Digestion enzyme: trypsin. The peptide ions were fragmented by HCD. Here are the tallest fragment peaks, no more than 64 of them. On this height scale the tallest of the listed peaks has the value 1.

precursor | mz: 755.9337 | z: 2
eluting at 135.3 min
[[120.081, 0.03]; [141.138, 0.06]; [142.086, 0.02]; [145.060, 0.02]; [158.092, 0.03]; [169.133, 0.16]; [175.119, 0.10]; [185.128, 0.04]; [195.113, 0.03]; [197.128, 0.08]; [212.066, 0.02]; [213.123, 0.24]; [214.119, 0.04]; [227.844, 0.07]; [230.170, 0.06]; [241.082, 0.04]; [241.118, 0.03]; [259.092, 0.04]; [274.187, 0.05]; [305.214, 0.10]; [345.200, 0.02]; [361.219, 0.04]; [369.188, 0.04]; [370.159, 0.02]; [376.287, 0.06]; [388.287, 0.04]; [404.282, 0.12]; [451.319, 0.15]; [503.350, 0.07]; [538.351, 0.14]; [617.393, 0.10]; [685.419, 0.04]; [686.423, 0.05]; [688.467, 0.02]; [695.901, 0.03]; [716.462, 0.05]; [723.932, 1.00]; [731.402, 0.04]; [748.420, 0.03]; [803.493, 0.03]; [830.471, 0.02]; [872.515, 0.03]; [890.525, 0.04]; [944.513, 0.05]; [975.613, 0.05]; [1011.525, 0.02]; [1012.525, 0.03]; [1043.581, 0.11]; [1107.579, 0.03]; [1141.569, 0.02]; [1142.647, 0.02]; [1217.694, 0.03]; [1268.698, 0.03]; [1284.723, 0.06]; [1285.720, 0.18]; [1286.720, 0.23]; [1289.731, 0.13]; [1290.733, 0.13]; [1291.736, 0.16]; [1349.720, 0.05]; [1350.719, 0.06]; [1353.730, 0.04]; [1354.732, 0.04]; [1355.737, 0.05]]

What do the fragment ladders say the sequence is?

The uncharged mass of the precursor at m/z 755.9337 (2+) is 1509.853 Da.

Beginning at water plus a proton (19.018), read the y ions from the C-terminus:
y1 175.119: +156.101 = R
y2 274.187: +99.068 = V
y3 361.219: +87.032 = S
y? 1107.579: +746.360 = residues left unassigned
Interval from the last y ion to the full peptide (MH+): 403.28 = V with the terminal +304.21

With a proton (1.007) as the starting point, the b ladder from the N-terminus reads:
b1 404.282: +403.275 = V with the terminal +304.21
b2 503.350: +99.068 = V
b3 617.393: +114.043 = N
b4 716.462: +99.069 = V
b5 803.493: +87.031 = S
b6 890.525: +87.032 = S

Joining the ladders at b 890.525 and y 361.219: 260.12 = a gap (could be L/I + M(+15.99), or P + Y, in either order)

What the steps support is [TMTpro]-VVNVSS<260.12>SVR; they leave the rest open.

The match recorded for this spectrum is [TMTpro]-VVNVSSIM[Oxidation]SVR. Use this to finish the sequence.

Gap 260.12 -> IM[Oxidation] (260.119)
Peptide mass: 1509.851 Da (calculated).

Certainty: very strong
Ions assigned: 723.932 p-CH4SO²⁺ | 404.282 b1 | 1043.581 y10-CH4SO | 175.119 y1 | 305.214 tag ion | 617.393 b3 | 503.350 b2 | 376.287 a1 | 716.462 b4 | 944.513 y9-CH4SO | 274.187 y2 | 890.525 b6 | 361.219 y3 | 731.402 y7-CH4SO | 872.515 b6-H2O | 1107.579 y10 | 158.092 y1-NH3 | 803.493 b5 | 688.467 a4 | 830.471 y8-CH4SO